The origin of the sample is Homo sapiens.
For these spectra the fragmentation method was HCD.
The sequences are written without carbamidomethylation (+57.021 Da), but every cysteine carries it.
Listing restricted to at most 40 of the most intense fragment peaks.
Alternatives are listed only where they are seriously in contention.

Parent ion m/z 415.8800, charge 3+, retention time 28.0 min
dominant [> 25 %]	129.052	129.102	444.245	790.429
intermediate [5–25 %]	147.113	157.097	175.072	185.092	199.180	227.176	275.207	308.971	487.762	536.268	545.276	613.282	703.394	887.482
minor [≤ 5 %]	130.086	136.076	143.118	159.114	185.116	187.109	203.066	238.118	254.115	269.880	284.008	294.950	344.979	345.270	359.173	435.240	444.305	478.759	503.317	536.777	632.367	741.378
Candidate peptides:
1. GVDSPSAELDKK (0.90)
Matched intensity: 78% | Bond coverage: 9 of 11 | Protein match: Polyhomeotic-like protein 1 (PHC1, P78364)
Peaks accounted for: 129.102: a2; 130.086: y1-NH3; 147.113: y1; 157.097: b2; 175.072: int(DS-CO); 185.092: int(SP); 187.109: y3-NH3 2+; 203.066: int(DS); 254.115: b3-H2O; 275.207: y2; 435.240: y8-H2O 2+; 444.245: y8 2+; 478.759: y9-H2O 2+; 487.762: y9 2+; 503.317: y4; 536.268: y10-H2O 2+; 545.276: y10 2+; 613.282: int(PSAELD); 632.367: y5; 703.394: y6; 790.429: y7; 887.482: y8